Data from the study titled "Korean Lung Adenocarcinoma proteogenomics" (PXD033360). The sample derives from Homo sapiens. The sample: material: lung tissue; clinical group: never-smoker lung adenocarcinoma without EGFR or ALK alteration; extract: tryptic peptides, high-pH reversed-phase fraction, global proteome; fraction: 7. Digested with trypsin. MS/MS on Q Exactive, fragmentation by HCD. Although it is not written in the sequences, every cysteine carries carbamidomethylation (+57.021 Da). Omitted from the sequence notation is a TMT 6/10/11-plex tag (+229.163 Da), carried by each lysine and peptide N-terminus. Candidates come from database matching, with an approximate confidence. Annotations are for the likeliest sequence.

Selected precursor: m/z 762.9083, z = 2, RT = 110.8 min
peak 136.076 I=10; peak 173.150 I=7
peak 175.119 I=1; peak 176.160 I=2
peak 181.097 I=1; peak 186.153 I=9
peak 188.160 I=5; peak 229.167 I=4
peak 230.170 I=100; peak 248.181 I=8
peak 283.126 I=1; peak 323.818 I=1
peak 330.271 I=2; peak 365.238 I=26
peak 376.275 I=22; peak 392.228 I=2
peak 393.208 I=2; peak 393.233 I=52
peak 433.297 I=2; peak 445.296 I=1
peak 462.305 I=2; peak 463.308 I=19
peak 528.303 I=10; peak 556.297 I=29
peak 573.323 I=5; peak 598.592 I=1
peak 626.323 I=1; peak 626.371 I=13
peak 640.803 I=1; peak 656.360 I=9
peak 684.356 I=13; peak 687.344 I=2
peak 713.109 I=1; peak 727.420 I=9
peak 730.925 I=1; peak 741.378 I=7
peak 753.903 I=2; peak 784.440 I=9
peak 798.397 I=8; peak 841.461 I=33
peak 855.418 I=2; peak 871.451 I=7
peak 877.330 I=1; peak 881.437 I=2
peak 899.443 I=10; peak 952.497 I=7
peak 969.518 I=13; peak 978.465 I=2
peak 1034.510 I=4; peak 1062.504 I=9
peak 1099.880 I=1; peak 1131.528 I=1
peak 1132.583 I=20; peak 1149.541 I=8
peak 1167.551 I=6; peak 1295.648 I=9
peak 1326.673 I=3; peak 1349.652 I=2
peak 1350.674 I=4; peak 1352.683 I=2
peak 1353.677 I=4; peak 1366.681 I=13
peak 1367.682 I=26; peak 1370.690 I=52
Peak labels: 136.076 = imm. Y; 230.170 = cleaved tag; 365.238 = a1; 376.275 = y1; 393.233 = b1; 445.296 = y2-H2O; 463.308 = y2; 528.303 = a2; 556.297 = b2; 626.371 = y3; 656.360 = a3; 684.356 = b3; 727.420 = y4; 741.378 = b4; 753.903 = prec-H2O²⁺; 784.440 = y5; 798.397 = b5; 841.461 = y6; 871.451 = a6; 881.437 = b6-H2O; 899.443 = b6; 952.497 = y7-NH3; 969.518 = y7; 1034.510 = a7; 1062.504 = b7; 1131.528 = b8-H2O; 1132.583 = y8; 1149.541 = b8
Best match: YYQGGTYSK
ID confidence: 99%
Modified residues: only the fixed ones; Monoisotopic mass: 1523.8026 Da; Mass error: -0.4 ppm; Intensity explained: 71%; Bond coverage: 8 of 8; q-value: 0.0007; Source protein: Fibrinogen gamma chain (FGG, P02679); Residues: 374-382; Cleavage: one end was not made by the enzyme; Stretches of unproven order: none